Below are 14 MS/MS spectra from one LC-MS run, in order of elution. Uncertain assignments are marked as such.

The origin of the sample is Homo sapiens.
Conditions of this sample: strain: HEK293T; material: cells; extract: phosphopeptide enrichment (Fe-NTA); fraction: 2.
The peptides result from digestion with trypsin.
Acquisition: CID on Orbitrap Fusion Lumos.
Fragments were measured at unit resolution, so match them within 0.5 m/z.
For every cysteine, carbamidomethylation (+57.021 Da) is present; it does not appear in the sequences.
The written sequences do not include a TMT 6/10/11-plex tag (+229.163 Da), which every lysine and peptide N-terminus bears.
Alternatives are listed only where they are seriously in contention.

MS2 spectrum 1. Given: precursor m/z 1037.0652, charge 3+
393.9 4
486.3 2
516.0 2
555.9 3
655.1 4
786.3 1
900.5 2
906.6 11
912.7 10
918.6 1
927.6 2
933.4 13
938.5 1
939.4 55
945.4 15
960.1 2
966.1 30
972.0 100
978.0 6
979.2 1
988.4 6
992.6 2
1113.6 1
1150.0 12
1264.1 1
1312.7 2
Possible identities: unassigned

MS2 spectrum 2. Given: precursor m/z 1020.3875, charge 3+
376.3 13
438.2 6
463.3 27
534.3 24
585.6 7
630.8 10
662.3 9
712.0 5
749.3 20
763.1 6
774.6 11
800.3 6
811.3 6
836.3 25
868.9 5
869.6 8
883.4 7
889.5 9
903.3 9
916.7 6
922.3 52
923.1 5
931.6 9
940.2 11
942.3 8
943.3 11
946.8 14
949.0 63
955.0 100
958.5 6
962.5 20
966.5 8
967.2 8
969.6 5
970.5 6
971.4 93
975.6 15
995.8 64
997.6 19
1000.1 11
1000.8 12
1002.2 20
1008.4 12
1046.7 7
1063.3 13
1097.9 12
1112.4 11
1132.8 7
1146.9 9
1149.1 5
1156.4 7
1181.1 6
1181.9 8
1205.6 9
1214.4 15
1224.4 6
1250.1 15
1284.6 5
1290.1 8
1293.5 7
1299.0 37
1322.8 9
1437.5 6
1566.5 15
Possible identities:
1. SQNSQES(+79.97)T(+79.97)ADES(+79.97)EDDMSSQASK, probability 0.45
2. SQNS(+79.97)QES(+79.97)TADES(+79.97)EDDMSSQASK, probability 0.15
3. S(+79.97)QNS(+79.97)QESTADES(+79.97)EDDMSSQASK, probability 0.15
4. S(+79.97)QNSQES(+79.97)TADES(+79.97)EDDMSSQASK, probability 0.10
5. something else, probability 0.15
These differ only in where the modification sits.
Peaks accounted for for the leading candidate:
376.3	y1
463.3	y2
534.3	y3
662.3	y4
749.3	y5
763.1	y12-H3PO4^2+
836.3	y6
869.6	y13^2+
903.3	b6
940.2	b14-H3PO4^2+
995.8	y15^2+
1046.7	b15^2+
1063.3	b16-H3PO4^2+
1112.4	b16^2+
1146.9	b17-H2O^2+
1214.4	b19-H3PO4^2+
1224.4	b9-H3PO4
1250.1	b20-H3PO4^2+
1290.1	b20-H2O^2+
1293.5	b21-H3PO4^2+
1299.0	b20^2+
1437.5	b10
1566.5	b11

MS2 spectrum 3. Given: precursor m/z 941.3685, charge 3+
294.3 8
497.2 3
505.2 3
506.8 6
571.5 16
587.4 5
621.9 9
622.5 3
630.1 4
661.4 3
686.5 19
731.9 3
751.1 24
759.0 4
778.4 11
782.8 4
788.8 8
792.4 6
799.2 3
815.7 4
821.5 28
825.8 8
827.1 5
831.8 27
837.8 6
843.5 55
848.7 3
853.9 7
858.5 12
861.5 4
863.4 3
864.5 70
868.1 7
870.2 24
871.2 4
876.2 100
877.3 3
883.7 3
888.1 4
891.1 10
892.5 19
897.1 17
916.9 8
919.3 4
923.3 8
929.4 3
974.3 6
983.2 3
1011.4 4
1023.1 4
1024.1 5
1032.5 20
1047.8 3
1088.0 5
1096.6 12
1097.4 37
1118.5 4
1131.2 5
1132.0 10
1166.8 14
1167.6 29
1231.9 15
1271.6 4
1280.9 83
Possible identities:
1. KPAQEETEETS(+79.97)S(+79.97)QES(+79.97)AEED, probability 0.70
2. KPAQEETEET(+79.97)S(+79.97)SQES(+79.97)AEED, probability 0.15
3. KPAQEETEET(+79.97)SS(+79.97)QES(+79.97)AEED, probability 0.10
These differ only in where the modification sits.
Peaks accounted for for the leading candidate:
294.3	b1^2+
506.8	b5^2+
571.5	b6^2+
587.4	b1
621.9	b7^2+
630.1	y5
661.4	y6-H3PO4
686.5	b8^2+
751.1	b9^2+
870.2	y7-NH3
871.2	y7-NH3 isotope
876.2	b11-H2O^2+
883.7	b4
1032.5	b13^2+
1097.4	b14^2+
1132.0	b15-H3PO4^2+
1231.9	b17-H3PO4^2+
1280.9	b17^2+

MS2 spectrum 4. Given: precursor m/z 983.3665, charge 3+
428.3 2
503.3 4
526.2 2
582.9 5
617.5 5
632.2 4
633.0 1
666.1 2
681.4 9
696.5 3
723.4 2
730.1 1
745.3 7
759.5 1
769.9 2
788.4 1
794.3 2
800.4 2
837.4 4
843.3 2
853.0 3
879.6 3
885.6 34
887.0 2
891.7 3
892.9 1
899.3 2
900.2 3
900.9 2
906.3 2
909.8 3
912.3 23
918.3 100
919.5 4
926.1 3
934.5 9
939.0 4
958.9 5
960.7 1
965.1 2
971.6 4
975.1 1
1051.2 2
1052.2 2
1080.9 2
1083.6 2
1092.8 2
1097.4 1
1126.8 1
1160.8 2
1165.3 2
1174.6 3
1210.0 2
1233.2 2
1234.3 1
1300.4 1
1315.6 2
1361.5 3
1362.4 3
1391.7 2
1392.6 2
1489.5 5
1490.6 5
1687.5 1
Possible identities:
1. SRS(+79.97)ES(+79.97)DLS(+79.97)QPES(+79.97)DEEGYALSGR, probability 0.30
2. S(+79.97)RS(+79.97)ESDLS(+79.97)QPES(+79.97)DEEGYALSGR, probability 0.30
3. S(+79.97)RSES(+79.97)DLS(+79.97)QPES(+79.97)DEEGYALSGR, probability 0.25
These differ only in where the modification sits.
Peaks accounted for for the leading candidate:
503.3	y5
582.9	b7^2+
617.5	b8-H3PO4^2+
632.2	y11^2+
681.4	b9-H3PO4^2+
696.5	y13-H3PO4^2+
745.3	y13^2+
794.3	b11-H3PO4^2+
843.3	b11^2+
1051.2	b6
1174.6	b17-H3PO4^2+
1361.5	b9-H3PO4
1362.4	b9-H3PO4 isotope
1391.7	y13-H3PO4
1489.5	y13
1490.6	y13 isotope

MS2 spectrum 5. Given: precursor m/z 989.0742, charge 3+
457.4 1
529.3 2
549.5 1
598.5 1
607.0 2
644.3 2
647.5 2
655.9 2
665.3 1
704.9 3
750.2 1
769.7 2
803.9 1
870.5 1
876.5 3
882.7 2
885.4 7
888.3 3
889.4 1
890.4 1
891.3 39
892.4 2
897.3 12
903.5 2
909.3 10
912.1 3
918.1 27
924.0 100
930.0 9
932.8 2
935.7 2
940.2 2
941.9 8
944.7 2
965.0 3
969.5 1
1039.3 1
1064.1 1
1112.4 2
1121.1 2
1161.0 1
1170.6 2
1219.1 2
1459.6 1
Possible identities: unidentified

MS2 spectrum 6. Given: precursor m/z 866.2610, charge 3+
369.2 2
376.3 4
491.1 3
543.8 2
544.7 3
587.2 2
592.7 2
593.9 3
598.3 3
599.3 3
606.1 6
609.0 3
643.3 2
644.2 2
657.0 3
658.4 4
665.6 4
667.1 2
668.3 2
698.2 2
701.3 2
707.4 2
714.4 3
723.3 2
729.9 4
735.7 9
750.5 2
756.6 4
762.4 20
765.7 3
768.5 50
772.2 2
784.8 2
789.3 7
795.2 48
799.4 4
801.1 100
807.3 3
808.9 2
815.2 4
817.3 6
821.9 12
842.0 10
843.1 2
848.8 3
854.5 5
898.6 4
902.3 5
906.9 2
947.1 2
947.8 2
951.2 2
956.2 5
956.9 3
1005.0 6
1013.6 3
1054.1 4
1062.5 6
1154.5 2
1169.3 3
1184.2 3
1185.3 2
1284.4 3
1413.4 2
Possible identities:
1. LFDS(+79.97)S(+79.97)DDDES(+79.97)DS(+79.97)EDDSNR, probability 0.70
2. something else, probability 0.30
Peaks accounted for:
376.3	y3
491.1	y4
606.1	y5
658.4	b9-H3PO4^2+
707.4	b9^2+
723.3	y12-H3PO4^2+
799.4	b11-H3PO4^2+
902.3	y7
1062.5	b15-H3PO4^2+
1169.3	b7
1184.2	y9
1185.3	y9 isotope
1284.4	b8
1413.4	b9

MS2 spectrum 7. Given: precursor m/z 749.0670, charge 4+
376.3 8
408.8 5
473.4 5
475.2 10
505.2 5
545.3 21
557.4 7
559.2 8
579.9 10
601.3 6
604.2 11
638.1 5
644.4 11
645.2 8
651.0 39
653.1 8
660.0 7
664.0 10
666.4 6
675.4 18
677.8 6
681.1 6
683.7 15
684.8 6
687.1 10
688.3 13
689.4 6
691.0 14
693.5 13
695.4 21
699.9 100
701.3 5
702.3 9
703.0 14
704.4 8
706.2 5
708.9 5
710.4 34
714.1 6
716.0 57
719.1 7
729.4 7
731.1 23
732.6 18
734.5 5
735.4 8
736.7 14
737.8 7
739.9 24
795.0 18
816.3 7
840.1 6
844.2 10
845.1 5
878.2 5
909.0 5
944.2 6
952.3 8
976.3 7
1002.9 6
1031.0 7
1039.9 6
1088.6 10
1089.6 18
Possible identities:
1. DTLEGAGDTSEVMDTQAGS(+79.97)VDEENGR as its M+1 isotope, probability 0.80
2. DTLEGAGDTSEVMDT(+79.97)QAGSVDEENGR as its M+1 isotope, probability 0.10
3. DTLEGAGDTS(+79.97)EVMDTQAGSVDEENGR as its M+1 isotope, probability 0.05
These differ only in where the modification sits.
Peaks accounted for for the leading candidate:
475.2	y4
559.2	b3
604.2	y5
688.3	b4
689.4	b4 isotope
702.3	y6-NH3
703.0	b12^2+
719.1	y6
729.4	y13^2+
795.0	y14^2+
816.3	b6
844.2	y15^2+
909.0	y16^2+
952.3	y17^2+
1002.9	y18^2+
1039.9	y20-H3PO4^2+
1089.6	b9

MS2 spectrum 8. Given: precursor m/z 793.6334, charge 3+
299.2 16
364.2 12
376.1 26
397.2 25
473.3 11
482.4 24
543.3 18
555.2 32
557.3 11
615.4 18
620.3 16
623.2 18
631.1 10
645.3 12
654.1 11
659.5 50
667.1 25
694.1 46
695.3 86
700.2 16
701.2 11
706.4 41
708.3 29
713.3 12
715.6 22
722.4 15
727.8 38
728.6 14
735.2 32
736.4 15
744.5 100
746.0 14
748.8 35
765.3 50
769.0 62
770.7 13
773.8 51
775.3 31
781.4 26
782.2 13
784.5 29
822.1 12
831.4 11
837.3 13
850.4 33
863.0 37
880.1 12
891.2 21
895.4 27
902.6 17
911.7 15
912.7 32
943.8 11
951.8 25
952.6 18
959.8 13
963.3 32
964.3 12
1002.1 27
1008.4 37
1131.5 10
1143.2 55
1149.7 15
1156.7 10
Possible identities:
1. MESEGGADDS(+79.97)AEEGDLLDDD, probability 0.30
2. MES(+79.97)EGGADDSAEEGDLLDDD, probability 0.30
3. something else, probability 0.40
These differ only in where the modification sits.
Peaks accounted for for the leading candidate:
364.2	y3
706.4	b4
891.2	y8 or b7
895.4	b15^2+
951.8	b16^2+
1008.4	b17^2+

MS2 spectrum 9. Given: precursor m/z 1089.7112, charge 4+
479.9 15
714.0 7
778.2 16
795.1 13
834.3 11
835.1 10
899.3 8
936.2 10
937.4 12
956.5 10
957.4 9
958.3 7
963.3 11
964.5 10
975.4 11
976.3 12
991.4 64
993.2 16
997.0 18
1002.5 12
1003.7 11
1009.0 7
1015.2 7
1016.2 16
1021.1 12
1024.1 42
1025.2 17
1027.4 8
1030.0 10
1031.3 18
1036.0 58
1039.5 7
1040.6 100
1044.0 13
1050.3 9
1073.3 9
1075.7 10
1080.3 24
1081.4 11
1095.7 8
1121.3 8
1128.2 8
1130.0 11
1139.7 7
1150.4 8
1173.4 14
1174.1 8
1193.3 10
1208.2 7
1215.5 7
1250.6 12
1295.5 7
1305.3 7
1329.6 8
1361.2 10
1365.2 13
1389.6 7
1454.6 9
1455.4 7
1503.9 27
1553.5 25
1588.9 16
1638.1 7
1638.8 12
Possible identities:
1. SALEETPRPSEEIEN(+0.98)GSS(+79.97)S(+79.97)SDEGEVVAVSGGTSEEEER, probability 0.35
2. SALEETPRPSEEIENGSSS(+79.97)S(+79.97)DEGEVVAVSGGTSEEEER as its M+1 isotope, probability 0.10
3. SALEETPRPSEEIENGSS(+79.97)SS(+79.97)DEGEVVAVSGGTSEEEER as its M+1 isotope, probability 0.10
4. SALEETPRPSEEIENGSS(+79.97)S(+79.97)SDEGEVVAVSGGTSEEEER as its M+1 isotope, probability 0.10
5. something else, probability 0.35
Peaks accounted for for the leading candidate:
714.0	b11^2+
778.2	y6
835.1	b13^2+
899.3	b14^2+
936.2	y8
976.3	y9-NH3
993.2	y9
1080.3	y10
1081.4	y10 isotope
1095.7	b8-H2O
1150.4	y21^2+
1173.4	y23-H3PO4^2+
1250.6	y12
1295.5	y25-H3PO4^2+
1454.6	b24^2+
1503.9	b25^2+
1553.5	b26^2+
1638.8	b28^2+

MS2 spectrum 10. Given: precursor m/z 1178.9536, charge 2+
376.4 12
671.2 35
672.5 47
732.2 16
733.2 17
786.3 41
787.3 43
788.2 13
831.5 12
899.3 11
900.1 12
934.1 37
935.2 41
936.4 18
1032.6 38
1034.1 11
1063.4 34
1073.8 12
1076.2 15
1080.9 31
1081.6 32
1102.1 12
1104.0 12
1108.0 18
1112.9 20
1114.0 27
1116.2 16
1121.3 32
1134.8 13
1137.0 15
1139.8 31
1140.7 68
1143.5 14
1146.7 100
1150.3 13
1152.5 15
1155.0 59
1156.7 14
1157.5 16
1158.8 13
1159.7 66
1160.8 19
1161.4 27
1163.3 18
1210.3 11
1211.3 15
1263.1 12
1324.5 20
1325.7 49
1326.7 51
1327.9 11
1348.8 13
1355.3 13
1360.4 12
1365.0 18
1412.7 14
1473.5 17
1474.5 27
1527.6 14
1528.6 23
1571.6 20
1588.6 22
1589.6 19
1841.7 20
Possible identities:
1. YYDDIYFDS(+79.97)DSEDEDR as its M+1 isotope, probability 0.45
2. YYDDIYFDSDS(+79.97)EDEDR as its M+1 isotope, probability 0.20
3. something else, probability 0.35
These differ only in where the modification sits.
Peaks accounted for for the leading candidate:
671.2	b3
732.2	y6-H2O
733.2	y6-NH3
786.3	b4
899.3	b5
934.1	y8-H3PO4
1032.6	y8
1324.5	b8
1473.5	b9-H2O
1588.6	b10-H2O
1589.6	b10-H2O isotope

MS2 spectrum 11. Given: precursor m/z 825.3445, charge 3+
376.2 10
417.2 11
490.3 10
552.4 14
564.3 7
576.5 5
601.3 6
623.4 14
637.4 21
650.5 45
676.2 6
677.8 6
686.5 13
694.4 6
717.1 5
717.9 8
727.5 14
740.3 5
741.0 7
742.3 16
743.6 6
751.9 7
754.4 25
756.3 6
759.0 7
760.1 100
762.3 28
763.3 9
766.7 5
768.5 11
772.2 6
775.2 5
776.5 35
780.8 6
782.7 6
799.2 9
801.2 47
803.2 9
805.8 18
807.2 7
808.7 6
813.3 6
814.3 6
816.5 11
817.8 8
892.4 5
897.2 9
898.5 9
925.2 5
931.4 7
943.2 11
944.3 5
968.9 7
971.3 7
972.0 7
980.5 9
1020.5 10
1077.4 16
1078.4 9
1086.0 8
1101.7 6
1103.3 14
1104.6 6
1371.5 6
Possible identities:
1. TVDS(+79.97)QGPT(+79.97)PVCT(+79.97)PTFLER, probability 0.60
2. T(+79.97)VDSQGPT(+79.97)PVCT(+79.97)PTFLER, probability 0.30
These differ only in where the modification sits.
Peaks accounted for for the leading candidate:
417.2	y3
601.3	y10-H3PO4^2+
637.4	b10-H3PO4^2+
650.5	y10^2+
686.5	b10^2+
717.1	b11-H3PO4^2+
740.3	y12-H3PO4^2+
762.3	y6
763.3	y6 isotope
799.2	b6-H3PO4
808.7	y13-H2O^2+
817.8	y13^2+
897.2	b6
925.2	y7-H2O
943.2	y7
944.3	y7 isotope
980.5	b15-H3PO4^2+
1020.5	b15-H2O^2+
1086.0	b16^2+
1103.3	y8
1371.5	b10

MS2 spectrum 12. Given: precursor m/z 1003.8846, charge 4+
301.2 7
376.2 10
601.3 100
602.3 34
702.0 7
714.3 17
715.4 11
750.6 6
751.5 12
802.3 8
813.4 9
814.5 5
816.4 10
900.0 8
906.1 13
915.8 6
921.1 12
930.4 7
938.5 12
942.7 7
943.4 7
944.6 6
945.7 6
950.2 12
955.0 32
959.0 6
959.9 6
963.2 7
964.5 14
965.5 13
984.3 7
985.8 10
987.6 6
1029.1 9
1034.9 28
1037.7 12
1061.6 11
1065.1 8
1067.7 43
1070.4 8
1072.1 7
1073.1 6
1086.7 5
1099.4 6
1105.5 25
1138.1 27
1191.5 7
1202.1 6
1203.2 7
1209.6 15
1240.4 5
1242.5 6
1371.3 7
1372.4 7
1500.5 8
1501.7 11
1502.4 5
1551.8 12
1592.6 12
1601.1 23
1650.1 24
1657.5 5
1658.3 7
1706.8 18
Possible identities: no confident match

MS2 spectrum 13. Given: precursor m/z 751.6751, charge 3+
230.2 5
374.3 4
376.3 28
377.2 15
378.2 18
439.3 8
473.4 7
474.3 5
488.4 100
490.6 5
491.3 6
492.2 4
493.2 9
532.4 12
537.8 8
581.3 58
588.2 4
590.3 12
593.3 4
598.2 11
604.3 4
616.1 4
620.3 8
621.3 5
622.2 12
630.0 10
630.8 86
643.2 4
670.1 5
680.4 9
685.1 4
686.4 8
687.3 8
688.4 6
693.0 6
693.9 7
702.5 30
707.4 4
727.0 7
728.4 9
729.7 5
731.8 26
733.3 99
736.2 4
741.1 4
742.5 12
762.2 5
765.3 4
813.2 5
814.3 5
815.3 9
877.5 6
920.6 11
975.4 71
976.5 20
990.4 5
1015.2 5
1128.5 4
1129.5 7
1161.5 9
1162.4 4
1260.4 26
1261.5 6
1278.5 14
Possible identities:
1. SDS(+79.97)QAS(+79.97)LTVPLS(+79.97)PQVVR, probability 0.50
2. S(+79.97)DSQAS(+79.97)LTVPLS(+79.97)PQVVR, probability 0.30
3. S(+79.97)DS(+79.97)QASLTVPLS(+79.97)PQVVR, probability 0.15
These differ only in where the modification sits.
Peaks accounted for for the leading candidate:
439.3	y8-H3PO4^2+
488.4	y8^2+
537.8	y9^2+
581.3	b8-H2O^2+ or y5-NH3
588.2	y10^2+
590.3	b8^2+
598.2	y5
630.8	b9-H2O^2+
727.0	b4
728.4	y12^2+
765.3	y6
877.5	y8-H3PO4
975.4	y8
976.5	y8 isotope
990.4	b15^2+
1260.4	b9-H2O
1261.5	b9-H2O isotope
1278.5	b9

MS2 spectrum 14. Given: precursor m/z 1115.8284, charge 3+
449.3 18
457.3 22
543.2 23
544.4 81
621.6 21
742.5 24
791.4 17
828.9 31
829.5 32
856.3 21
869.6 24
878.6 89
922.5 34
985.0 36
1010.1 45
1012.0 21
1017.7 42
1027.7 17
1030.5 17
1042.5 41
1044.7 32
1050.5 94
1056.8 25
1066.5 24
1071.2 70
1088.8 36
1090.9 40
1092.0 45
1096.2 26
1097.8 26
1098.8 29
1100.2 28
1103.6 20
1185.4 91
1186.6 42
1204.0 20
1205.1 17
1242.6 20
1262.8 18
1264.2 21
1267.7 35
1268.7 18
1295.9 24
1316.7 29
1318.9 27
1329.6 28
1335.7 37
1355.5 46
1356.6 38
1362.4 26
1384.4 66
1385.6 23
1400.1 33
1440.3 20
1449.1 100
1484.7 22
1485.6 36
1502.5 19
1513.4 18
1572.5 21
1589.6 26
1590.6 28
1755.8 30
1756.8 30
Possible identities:
1. NLSPSQEEAGLEDGVSGEIS(+79.97)DTELEQTDS, probability 0.65
2. NLSPSQEEAGLEDGVSGEISDT(+79.97)ELEQTDS, probability 0.20
3. something else, probability 0.15
These differ only in where the modification sits.
Peaks accounted for for the leading candidate:
457.3	b2
544.4	b3
828.9	b14^2+
856.3	b6
869.6	b15-H2O^2+
878.6	b15^2+
922.5	y8
1185.4	b9
1186.6	b9 isotope
1242.6	b10
1262.8	b22^2+
1355.5	b11
1356.6	b11 isotope
1384.4	b24^2+
1400.1	b25-H3PO4^2+
1449.1	b25^2+
1484.7	b12
1590.6	y14
1755.8	b15
1756.8	b15 isotope